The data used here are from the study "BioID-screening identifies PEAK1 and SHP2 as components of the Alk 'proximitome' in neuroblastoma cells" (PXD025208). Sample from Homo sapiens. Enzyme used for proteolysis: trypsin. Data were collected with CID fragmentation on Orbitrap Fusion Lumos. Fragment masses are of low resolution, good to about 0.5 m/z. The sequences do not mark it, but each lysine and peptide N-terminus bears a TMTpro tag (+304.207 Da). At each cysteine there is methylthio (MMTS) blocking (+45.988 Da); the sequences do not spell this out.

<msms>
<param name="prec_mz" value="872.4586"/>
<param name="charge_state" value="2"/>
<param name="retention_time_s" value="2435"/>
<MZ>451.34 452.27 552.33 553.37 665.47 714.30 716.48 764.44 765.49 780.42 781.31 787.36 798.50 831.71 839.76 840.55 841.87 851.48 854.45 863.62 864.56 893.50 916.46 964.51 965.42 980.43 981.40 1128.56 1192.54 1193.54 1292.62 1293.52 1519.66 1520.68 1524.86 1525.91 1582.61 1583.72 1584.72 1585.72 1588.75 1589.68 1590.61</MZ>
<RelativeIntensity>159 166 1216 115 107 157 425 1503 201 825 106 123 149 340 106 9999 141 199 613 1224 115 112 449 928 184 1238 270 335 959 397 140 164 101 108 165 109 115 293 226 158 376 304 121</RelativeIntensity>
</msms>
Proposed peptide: M[Oxidation]VNDAEPDTK [0.99]
Error: +1.2 ppm
Share of listed intensity explained: 36%
Neutral mass: 1742.903 Da
Residues whose order the peaks leave open: V2-D4, A5-E6, P7-D8
Explained peaks: 451.34 is y1, 552.33 is y2, 764.44 is y4, 964.51 is y6, 452.27 is b1, 780.42 is b4, 980.43 is b6, 1192.54 is b8, 863.62 is precursor-H2O++, 553.37 is y2 isotope, 765.49 is y4 isotope, 781.31 is b4 isotope, 965.42 is y6 isotope, 981.40 is b6 isotope